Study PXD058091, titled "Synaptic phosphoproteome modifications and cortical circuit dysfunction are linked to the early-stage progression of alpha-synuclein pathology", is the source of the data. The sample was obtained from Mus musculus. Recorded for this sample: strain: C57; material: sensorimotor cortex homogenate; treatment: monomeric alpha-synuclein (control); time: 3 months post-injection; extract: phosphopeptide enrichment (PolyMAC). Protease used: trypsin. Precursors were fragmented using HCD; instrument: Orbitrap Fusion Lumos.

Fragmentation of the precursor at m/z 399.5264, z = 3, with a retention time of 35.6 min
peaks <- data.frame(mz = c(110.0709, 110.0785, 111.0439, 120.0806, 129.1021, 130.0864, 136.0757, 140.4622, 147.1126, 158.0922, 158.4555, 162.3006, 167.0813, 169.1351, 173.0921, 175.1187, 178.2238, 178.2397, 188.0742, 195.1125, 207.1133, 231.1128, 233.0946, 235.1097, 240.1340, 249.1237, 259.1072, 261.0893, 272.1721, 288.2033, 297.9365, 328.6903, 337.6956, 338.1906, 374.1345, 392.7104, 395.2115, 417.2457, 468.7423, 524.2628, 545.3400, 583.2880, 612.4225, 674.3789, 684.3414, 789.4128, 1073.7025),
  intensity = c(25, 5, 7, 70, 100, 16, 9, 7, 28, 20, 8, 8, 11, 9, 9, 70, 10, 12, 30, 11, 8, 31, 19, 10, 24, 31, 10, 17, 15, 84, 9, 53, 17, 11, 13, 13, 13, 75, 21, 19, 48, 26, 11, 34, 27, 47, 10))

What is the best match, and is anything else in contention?
MEFDEKELR (confident, 99%)

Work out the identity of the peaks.
120.0806: imm. F; 158.0922: y1-NH3+; 175.1187: y1+; 233.0946: a2+; 261.0893: b2+; 288.2033: y2+; 328.6903: y5-H2O++; 337.6956: y5++; 395.2115: y6++; 417.2457: y3+; 468.7423: y7++; 524.2628: y8-H2O++; 545.3400: y4+; 674.3789: y5+; 789.4128: y6+

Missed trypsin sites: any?
Yes, 1; the enzyme did not cut after K6.

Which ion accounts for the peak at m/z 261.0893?
The signal at m/z 261.0893 corresponds to b2+, namely the first 2 residues (ME), charge 1+.

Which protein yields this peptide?
Dynamin-1 (Dnm1, P39053), residues 377 to 385.

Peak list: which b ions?
b2.